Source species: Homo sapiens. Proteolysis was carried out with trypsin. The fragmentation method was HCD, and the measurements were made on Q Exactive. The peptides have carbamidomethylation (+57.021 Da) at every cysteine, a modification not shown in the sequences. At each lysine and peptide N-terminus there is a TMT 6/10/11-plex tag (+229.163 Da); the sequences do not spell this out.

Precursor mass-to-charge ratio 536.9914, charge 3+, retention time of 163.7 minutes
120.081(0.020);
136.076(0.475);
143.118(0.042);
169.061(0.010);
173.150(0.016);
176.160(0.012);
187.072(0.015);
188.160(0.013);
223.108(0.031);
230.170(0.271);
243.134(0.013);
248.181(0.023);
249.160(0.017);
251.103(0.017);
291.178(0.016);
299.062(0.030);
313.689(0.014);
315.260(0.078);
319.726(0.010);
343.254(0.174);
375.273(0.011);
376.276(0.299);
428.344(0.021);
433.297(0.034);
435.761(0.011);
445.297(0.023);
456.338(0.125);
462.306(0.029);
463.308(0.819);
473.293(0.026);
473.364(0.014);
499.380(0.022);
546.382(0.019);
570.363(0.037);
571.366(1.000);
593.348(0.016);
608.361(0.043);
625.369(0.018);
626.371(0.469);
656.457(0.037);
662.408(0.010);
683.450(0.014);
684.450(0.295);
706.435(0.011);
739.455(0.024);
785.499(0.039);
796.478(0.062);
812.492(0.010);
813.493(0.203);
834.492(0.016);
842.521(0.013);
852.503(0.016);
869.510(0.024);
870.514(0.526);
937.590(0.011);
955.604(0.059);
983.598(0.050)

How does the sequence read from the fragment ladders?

The precursor ion at m/z 536.9914 carries charge 3+, so its neutral mass is 1607.952 Da.

y ions: C-terminus first, starting mass water plus a proton (19.018):
y1 376.276: +357.258 = K(+229.16)
y2 463.308: +87.032 = S
y3 626.371: +163.063 = Y
y4 739.455: +113.084 = L/I
y5 796.478: +57.023 = G
Remaining mass between the last y ion and MH+: 812.48 = a gap that this step does not resolve

b series, N-terminal end first, starting from the mass of a proton (1.007):
b1 343.254: +342.247 = L/I with the terminal +229.16
b2 456.338: +113.084 = L/I
b3 571.366: +115.028 = D
b4 684.450: +113.084 = L/I
b5 813.493: +129.043 = E
b6 870.514: +57.021 = G
b7 983.598: +113.084 = L/I
Last b -> MH+ - H2O (whole peptide): 607.35 = a gap that this step does not resolve

matched_peptide = LLDIEGLYSK; calculated_mass = 1607.954 Da. The masses do not tell L from I, so that choice is not read from the ladders.

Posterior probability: 99%
Assigned peaks: immonium Y 136.076, EG-H2O internal 169.061, EG internal 187.072, YS-CO internal 223.108, intact tag 230.170, IE internal 243.134, YS internal 251.103, y3++ 313.689, a1+ 315.260, b1+ 343.254, y1+ 376.276, a2+ 428.344, y2-H2O+ 445.297, b2+ 456.338, y2+ 463.308, b3+ 571.366, y3-H2O+ 608.361, y3+ 626.371, a4+ 656.457, b4+ 684.450, y4+ 739.455, a5+ 785.499, y5+ 796.478, b5+ 813.493, a6+ 842.521, b6-H2O+ 852.503, b6+ 870.514, a7+ 955.604, b7+ 983.598